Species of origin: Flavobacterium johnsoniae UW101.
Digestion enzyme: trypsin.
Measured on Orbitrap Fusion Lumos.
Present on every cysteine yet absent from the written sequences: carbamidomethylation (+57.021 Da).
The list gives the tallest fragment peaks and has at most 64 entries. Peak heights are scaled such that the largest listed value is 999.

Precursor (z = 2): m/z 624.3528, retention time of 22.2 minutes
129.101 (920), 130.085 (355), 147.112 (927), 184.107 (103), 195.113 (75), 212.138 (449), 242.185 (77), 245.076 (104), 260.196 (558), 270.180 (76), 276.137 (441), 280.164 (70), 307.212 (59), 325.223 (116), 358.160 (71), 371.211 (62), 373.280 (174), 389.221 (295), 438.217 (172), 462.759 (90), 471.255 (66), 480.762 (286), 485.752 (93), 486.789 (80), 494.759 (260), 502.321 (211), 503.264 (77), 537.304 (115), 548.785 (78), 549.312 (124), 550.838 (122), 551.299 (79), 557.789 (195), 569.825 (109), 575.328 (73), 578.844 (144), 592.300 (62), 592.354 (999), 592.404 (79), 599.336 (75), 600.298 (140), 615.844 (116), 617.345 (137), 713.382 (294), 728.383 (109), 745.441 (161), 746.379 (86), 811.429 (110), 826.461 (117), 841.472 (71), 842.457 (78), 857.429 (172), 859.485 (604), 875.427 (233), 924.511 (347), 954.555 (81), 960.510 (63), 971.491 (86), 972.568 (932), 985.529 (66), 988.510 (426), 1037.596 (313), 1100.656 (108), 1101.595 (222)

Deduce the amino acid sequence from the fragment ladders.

The precursor appears at m/z 624.3528 with charge 2+; its neutral mass is 1246.691 Da.

Take water plus a proton (19.018) as the start and read the y series from the C-terminus:
y1 147.112: +128.094 = K
y2 260.196: +113.084 = L/I
y3 373.280: +113.084 = L/I
y4 502.321: +129.041 = E
y5 617.345: +115.024 = D
y6 745.441: +128.096 = K
y7 859.485: +114.044 = N
y8 972.568: +113.083 = L/I
y9 1100.656: +128.088 = K
Between the last y ion and the whole peptide (MH+): 147.04 = M(+15.99)

b-ion series, N-terminus onward, starting at 1.007 (a proton):
b2 276.137: +275.130 = perhaps F + Q, or K + M(+15.99) (order unknown)
b3 389.221: +113.084 = L/I
b4 503.264: +114.043 = N
b6 746.379: +243.115 = perhaps D + K, or G + W, or R + S (order unknown)
b7 875.427: +129.048 = E
b8 988.510: +113.083 = L/I
b9 1101.595: +113.085 = L/I
MH+ minus water minus the last b ion: 128.09 = K

The assignment is M(+15.99)KLNKDEIIK, and calculation gives its mass as 1246.696 Da. Telling L from I takes more than these masses.

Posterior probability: 99%
Assignments:
129.101: y1-H2O
130.085: y1-NH3
147.112: y1
212.138: b2-CH4SO
242.185: y2-H2O
245.076: DE internal
260.196: y2
276.137: b2
325.223: b3-CH4SO
358.160: DEI internal
371.211: b3-H2O
373.280: y3
389.221: b3
438.217: b7++
471.255: LNKD internal
485.752: b8-H2O++
486.789: y8++
494.759: b8++
502.321: y4
503.264: b4
550.838: y9++
551.299: b9++
592.354: parent-CH4SO++
599.336: y5-H2O
615.844: parent-NH3++
617.345: y5
745.441: y6
746.379: b6
811.429: b7-CH4SO
841.472: y7-H2O
842.457: y7-NH3
859.485: y7
875.427: b7
924.511: b8-CH4SO
954.555: y8-H2O
960.510: a8
971.491: b8-NH3
972.568: y8
988.510: b8
1037.596: b9-CH4SO
1100.656: y9
1101.595: b9